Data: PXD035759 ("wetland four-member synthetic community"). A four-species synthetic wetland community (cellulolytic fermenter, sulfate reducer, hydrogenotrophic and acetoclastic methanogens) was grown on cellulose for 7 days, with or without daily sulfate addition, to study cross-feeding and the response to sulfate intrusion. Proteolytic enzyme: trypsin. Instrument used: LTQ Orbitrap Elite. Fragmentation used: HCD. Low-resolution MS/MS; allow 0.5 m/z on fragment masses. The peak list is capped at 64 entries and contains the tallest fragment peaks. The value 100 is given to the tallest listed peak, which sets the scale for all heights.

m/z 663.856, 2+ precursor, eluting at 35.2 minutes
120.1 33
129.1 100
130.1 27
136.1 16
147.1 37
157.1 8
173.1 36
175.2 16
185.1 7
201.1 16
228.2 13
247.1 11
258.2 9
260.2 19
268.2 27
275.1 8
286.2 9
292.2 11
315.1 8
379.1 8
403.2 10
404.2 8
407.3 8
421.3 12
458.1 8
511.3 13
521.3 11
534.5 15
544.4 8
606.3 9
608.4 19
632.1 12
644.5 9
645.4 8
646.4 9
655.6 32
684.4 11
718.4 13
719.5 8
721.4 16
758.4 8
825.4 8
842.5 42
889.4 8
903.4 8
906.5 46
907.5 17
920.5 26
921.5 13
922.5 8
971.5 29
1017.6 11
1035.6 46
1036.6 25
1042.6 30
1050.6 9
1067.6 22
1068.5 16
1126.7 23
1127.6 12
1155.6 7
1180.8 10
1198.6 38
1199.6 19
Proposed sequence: KYEGQLSNFIK
Confidence in the match: 99%
Mods: none
Molecular formula: C61H95N15O18
Theoretical neutral mass: 1325.6980 Da
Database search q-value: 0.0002
Source protein: DivIVA family protein (Ccel_2210, B8I4P8)
Location: 132-142
Taxon: Ruminiclostridium cellulolyticum
Measured neutral mass: 1325.697 Da
Residues the ladder does not order: G4-Q5
Peak annotations:
mz,ion
120.1,imm F
129.1,y1-H2O
136.1,imm Y
147.1,y1
260.2,y2
275.1,b2-NH3
292.2,b2
403.2,b3-H2O
407.3,y3
421.3,b3
521.3,y4
534.5,b9^2
606.3,b5
608.4,y5
721.4,y6
889.4,y8-NH3
903.4,b8-NH3
906.5,y8
907.5,y8 iso1
920.5,b8
921.5,b8 iso1
1035.6,y9
1036.6,y9 iso1
1050.6,b9-NH3
1067.6,b9
1068.5,b9 iso1
1198.6,y10
1199.6,y10 iso1